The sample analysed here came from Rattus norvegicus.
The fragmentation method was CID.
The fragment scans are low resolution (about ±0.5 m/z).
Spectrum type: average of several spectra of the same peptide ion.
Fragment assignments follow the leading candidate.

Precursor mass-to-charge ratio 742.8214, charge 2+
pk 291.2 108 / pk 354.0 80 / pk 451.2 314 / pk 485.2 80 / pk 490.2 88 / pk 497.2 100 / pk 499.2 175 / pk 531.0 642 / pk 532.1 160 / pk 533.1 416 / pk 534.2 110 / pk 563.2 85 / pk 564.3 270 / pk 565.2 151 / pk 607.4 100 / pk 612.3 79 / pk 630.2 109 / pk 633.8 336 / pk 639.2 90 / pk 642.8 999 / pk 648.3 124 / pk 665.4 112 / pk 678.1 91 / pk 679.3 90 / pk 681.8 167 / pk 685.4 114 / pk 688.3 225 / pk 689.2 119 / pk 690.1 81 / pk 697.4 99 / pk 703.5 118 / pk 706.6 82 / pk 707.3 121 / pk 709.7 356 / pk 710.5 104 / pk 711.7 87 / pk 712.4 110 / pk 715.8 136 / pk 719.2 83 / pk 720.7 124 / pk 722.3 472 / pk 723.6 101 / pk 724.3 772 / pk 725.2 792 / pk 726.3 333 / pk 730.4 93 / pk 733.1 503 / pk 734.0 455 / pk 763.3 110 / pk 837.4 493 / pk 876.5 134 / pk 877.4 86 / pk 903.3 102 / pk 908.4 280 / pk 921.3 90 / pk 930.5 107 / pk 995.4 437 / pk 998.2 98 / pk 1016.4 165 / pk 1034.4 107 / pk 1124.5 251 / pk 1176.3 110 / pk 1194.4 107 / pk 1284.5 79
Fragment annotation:
mz,ion
291.2,y3
451.2,y4
490.2,b4
564.3,y5
630.2,b6-18
642.8,y12^2+
648.3,b6
665.4,y6
722.3,y7
763.3,b7
837.4,y8
903.3,b9-18
908.4,y9
921.3,b9
995.4,y10
1016.4,b10-18
1034.4,b10
1124.5,y11
1194.4,b11
1284.5,y12
What it could be:
1. SLC[+57.0215]ESADGTLC[+57.0215]SGK, confident, 99%
Calculated monoisotopic mass: 1483.6283 Da
Explained intensity: 36%
Cleavages seen: 10 of 13
From protein: Integrin beta-like protein 1 (Itgbl1, Q5PQQ8)
Residues the ladder does not order: S1-L2, S12-K14